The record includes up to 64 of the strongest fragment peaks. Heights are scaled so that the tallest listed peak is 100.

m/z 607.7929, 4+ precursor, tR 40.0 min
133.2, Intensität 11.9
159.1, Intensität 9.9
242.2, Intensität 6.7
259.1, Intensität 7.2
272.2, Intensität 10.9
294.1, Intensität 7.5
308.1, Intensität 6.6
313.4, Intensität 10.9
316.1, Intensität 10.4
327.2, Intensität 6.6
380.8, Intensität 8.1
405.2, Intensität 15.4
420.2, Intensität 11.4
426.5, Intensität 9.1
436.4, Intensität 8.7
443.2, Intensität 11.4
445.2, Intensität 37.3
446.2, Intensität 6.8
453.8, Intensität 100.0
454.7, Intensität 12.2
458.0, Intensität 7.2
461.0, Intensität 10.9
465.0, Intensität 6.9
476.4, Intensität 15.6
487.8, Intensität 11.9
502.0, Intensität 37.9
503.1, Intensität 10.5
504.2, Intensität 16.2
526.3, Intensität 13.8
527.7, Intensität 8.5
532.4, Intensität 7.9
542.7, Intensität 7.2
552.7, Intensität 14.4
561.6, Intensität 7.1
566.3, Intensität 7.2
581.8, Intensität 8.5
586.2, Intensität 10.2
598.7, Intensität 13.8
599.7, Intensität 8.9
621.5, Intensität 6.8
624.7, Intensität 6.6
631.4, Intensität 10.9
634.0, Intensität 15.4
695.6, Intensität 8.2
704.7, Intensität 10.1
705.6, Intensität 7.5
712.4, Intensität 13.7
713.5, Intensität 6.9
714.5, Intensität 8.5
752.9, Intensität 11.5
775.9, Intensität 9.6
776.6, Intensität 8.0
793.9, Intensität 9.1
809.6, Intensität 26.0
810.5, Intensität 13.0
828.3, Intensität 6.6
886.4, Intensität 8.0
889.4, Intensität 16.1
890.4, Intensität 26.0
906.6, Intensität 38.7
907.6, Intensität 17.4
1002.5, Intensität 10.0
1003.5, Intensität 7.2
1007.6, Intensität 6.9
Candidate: WHHAVEEIC[+57.0215]GSDTPPSVTHLR, probability 99%
PTMs: carbamidomethylation on C9 | Molecular formula: C105H158N32O33S | Monoisotopic mass: 2427.1390 Da | Matched intensity: 57% | Cleavages seen: 13 of 20 | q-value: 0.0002 | Protein: Thioredoxin reductase (trxB, A0A1S1P1D4) | Location: 201-221 | Taxon: Methylorubrum extorquens
Fragment matches: 159.1 -> Imm-W, 313.4 -> y(5)^2, 316.1 -> b(5)^2, 380.8 -> b(6)^2, 436.4 -> b(11)^3 or b(7)-H2O^2, 443.2 -> b(3)-H2O, 445.2 -> b(7)^2, 453.8 -> y(8)^2, 461.0 -> b(3), 476.4 -> y(13)^3, 502.0 -> b(8)^2, 504.2 -> y(9)^2 or a(4), 526.3 -> y(4), 532.4 -> b(4), 581.8 -> b(9)^2, 631.4 -> b(5), 634.0 -> y(12)^2, 712.4 -> y(6), 713.5 -> y(6) iso1, 752.9 -> b(13)-H2O^2, 809.6 -> y(7), 889.4 -> b(7), 906.6 -> y(8), 907.6 -> y(8) iso1, 1002.5 -> b(8) or b(18)^2, 1007.6 -> y(9)

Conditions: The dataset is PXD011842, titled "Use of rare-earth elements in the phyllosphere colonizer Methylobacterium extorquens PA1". Sample from Methylorubrum extorquens PA1. Conditions of this sample: strain: PA1; material: bacterial cells. Proteolysis was carried out with trypsin. Instrument: Orbitrap Fusion (fragmentation by HCD). MS2 resolution: low (0.5 m/z tolerance).